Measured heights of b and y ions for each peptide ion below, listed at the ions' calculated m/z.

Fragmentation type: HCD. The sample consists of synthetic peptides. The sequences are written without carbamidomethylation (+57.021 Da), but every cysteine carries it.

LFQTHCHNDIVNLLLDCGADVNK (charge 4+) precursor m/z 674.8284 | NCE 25
147.113 / 2 <y(1)+>
261.156 / 5 <y(2)+>
360.224 / 2 <y(3)+>
382.174 / 7 <y(7)++>
439.687 / 6 <y(8)++>
475.251 / 4 <y(4)+>
493.898 / 5 <b(12)+++>
496.229 / 9 <y(9)++>
531.593 / 3 <b(13)+++>
546.288 / 3 <y(5)+>
569.287 / 2 <b(14)+++>
577.246 / 3 <b(9)++>
603.310 / 16 <y(6)+>
633.788 / 6 <b(10)++>
666.335 / 2 <y(12)++>
683.322 / 10 <b(11)++>
740.344 / 68 <b(12)++>
741.354 / 9 <b(19)+++>
763.340 / 13 <y(7)+>
796.886 / 100 <b(13)++>
853.428 / 34 <b(14)++>
878.367 / 31 <y(8)+>
909.970 / 5 <b(15)++>
967.483 / 5 <b(16)++>
991.451 / 27 <y(9)+>
1169.041 / 2 <b(20)++>

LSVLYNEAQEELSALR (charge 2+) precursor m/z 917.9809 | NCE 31
175.119 / 15 <y(1)+>
201.123 / 16 <b(2)+>
288.203 / 9 <y(2)+>
300.192 / 46 <b(3)+>
359.240 / 12 <y(3)+>
413.276 / 15 <b(4)+>
446.272 / 28 <y(4)+>
559.356 / 19 <y(5)+>
576.339 / 1 <b(5)+>
688.399 / 22 <y(6)+>
690.382 / 1 <b(6)+>
711.847 / 3 <y(12)++>
817.441 / 35 <y(7)+>
819.425 / 3 <b(7)+>
945.500 / 45 <y(8)+>
1016.537 / 85 <y(9)+>
1145.580 / 46 <y(10)+>
1259.623 / 100 <y(11)+>
1422.686 / 72 <y(12)+>
1535.770 / 18 <y(13)+>

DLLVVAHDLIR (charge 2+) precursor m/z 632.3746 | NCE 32
175.119 / 11 <y(1)+>
229.118 / 78 <b(2)+>
288.203 / 3 <y(2)+>
327.190 / 7 <y(5)++>
342.202 / 88 <b(3)+>
362.709 / 11 <y(6)++>
401.287 / 12 <y(3)+>
412.243 / 19 <y(7)++>
441.271 / 30 <b(4)+>
461.777 / 23 <y(8)++>
516.314 / 14 <y(4)+>
518.319 / 25 <y(9)++>
540.339 / 6 <b(5)+>
574.861 / 4 <y(10)++>
611.376 / 2 <b(6)+>
653.373 / 36 <y(5)+>
724.410 / 72 <y(6)+>
748.435 / 3 <b(7)+>
823.478 / 100 <y(7)+>
863.462 / 3 <b(8)+>
922.547 / 51 <y(8)+>
976.546 / 2 <b(9)+>
1035.631 / 12 <y(9)+>
1089.630 / 1 <b(10)+>

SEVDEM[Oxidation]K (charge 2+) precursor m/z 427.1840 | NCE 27
147.113 / 11 <y(1)+>
217.082 / 80 <b(2)+>
294.148 / 16 <y(2)+>
316.150 / 4 <b(3)+>
319.147 / 5 <y(5)++>
423.191 / 12 <y(3)+>
538.218 / 50 <y(4)+>
637.286 / 100 <y(5)+>
766.329 / 7 <y(6)+>

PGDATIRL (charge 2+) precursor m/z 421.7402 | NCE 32
155.081 / 11 <b(2)+>
270.108 / 13 <b(3)+>
288.203 / 3 <y(2)+>
341.146 / 2 <b(4)+>
356.193 / 3 <b(7)++>
401.287 / 4 <y(3)+>
502.335 / 12 <y(4)+>
573.372 / 37 <y(5)+>
688.399 / 27 <y(6)+>
745.420 / 100 <y(7)+>